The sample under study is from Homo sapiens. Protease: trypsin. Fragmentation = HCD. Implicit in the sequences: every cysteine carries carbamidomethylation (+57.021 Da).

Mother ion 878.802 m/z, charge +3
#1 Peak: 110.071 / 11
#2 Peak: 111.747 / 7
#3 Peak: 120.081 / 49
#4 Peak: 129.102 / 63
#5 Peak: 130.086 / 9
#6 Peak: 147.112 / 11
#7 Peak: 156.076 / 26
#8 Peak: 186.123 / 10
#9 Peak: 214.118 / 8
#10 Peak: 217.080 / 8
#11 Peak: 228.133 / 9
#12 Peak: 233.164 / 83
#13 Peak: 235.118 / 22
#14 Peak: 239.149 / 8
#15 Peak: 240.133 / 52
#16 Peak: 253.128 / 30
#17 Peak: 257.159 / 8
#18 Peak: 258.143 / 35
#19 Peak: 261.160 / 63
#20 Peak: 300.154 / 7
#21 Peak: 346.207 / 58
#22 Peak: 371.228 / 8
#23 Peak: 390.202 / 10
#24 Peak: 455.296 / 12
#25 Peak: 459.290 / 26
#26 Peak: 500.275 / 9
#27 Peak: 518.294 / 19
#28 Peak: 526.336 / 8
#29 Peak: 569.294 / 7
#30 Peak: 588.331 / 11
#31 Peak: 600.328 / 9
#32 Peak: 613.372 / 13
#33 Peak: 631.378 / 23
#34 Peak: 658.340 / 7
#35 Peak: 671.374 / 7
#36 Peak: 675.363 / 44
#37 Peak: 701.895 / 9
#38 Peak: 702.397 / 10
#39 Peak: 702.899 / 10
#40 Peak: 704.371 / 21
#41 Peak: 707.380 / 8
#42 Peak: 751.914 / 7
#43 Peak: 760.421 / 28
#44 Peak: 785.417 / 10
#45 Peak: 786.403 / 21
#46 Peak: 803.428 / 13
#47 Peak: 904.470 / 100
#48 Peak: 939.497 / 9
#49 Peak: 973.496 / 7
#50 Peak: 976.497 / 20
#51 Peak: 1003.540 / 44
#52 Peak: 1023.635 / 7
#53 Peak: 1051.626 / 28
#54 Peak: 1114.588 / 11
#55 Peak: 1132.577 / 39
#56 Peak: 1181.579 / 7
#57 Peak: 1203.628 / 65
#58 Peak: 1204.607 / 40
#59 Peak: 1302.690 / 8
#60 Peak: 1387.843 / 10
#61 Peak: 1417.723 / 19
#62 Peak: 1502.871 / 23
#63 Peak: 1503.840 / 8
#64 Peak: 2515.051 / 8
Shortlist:
1. LFEKLESEKLN(+0.98)VAEVTQSEIAQK (65%)
2. LFEKLESEKLNVAEVTQSEIAQK with an M+1 precursor (25%)
Source protein: Alpha-parvin (PARVA, Q9NVD7)
Species: Homo sapiens
Peak labels, assuming the first:
y1: 147.112
y3: 346.207
y4: 459.290
y5: 588.331
y6: 675.363
y7: 803.428
y8: 904.470
y9: 1003.540
y10: 1132.577
y11: 1203.628
y12: 1302.690
y13: 1417.723
b2: 261.160
b3: 390.202
b4: 518.294
b5: 631.378
b6: 760.421
b8: 976.497
b13^2: 751.914
y1-H2O: 129.102
y1-NH3: 130.086
y2-H2O: 257.159
y2-NH3: 258.143
y6-NH3: 658.340
y7-H2O: 785.417
y7-NH3: 786.403
y10-H2O: 1114.588
b5-H2O: 613.372
b10-H2O^2: 600.328
b12-H2O^2: 707.380
a2: 233.164
ES internal: 217.080
VAE internal: 300.154
EKL internal: 371.228
Imm-F: 120.081